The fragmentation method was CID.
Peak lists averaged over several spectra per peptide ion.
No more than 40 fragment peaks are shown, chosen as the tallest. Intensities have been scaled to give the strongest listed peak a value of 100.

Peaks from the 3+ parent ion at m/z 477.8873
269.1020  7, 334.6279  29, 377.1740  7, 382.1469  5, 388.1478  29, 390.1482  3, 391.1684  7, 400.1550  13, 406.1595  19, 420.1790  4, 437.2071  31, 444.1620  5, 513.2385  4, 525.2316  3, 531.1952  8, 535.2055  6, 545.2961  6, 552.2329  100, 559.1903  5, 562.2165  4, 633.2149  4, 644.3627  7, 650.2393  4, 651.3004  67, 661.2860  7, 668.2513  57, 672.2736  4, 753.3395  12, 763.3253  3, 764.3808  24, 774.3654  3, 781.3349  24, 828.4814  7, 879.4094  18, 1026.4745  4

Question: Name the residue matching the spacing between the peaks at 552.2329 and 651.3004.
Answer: Between the peaks lies a gap of 99.0675, matching valine (V), for which the residue mass is 99.0684.

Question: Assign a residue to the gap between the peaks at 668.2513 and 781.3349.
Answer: For a gap of 113.0836, the match is leucine or isoleucine (L/I), with residue mass 113.0841.

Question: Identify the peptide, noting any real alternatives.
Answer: HMHFDLVDFDR [very high]

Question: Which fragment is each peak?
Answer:
- 437.21: y3 +FDR
- 552.23: y4 +D
- 651.30: y5 +V
- 764.38: y6 +L
- 879.41: y7 +D
- 1026.47: y8 +F
- 269.10: b2 +HM
- 406.16: b3 +H
- 668.25: b5 +FD
- 334.63: b5²⁺
- 781.33: b6 +L
- 391.17: b6²⁺
- 420.18: y3-NH3
- 388.15: b3-H2O
- 650.24: b5-H2O
- 763.33: b6-H2O
- 753.34: a6
- 400.16: internal HFD
- 513.24: internal HFDL
- 531.20: internal MHFD

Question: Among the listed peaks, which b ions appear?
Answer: b2, b3, b5 and b6.

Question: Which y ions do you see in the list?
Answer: y3, y4, y5, y6, y7 and y8.